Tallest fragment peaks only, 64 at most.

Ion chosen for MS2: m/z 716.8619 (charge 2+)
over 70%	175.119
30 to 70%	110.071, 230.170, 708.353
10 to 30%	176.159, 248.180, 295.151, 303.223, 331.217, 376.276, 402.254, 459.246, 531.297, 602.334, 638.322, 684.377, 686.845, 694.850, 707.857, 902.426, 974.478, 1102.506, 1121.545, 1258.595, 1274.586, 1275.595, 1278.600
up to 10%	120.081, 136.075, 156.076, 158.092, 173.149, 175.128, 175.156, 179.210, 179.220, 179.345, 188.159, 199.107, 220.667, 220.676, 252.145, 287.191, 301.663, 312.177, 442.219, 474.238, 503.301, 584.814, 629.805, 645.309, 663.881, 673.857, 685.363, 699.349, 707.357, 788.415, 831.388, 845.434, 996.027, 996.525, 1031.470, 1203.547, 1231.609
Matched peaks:
y1 175.12
y2 312.18
y3 459.25
y5 645.31
y6 831.39
y7 902.43
y8 1031.47
y9 1102.51
b1 331.22
b2 402.25
b3 531.30
b4 602.33
b5 788.42
b6 845.43
b7 974.48
b8 1121.55
b9 1258.60
b9++ 629.81
y1-NH3 158.09
y2-NH3 295.15
y3-NH3 442.22
a1 303.22
a3 503.30
precursor-H2O++ 707.86
precursor-NH3++ 708.35
Imm-H 110.07
Imm-F 120.08
intact tag 230.17
Proposed peptide: [+229.1629]-TAEAWGEFHR
Match confidence: 0.99
Mods: a TMT 6/10/11-plex tag on the N-terminus | Theoretical neutral mass: 1431.7098 Da | Bond coverage: 9 of 9 | Observed mass: 1431.709 Da

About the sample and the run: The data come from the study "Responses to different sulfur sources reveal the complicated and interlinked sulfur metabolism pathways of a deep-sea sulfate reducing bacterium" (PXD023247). The sample material stems from Oceanidesulfovibrio marinus. Sample conditions: run type: fraction series; strain: CS1; material: cells. Enzymatic digestion was performed using trypsin. Instrument: Q Exactive Plus (fragmentation by HCD).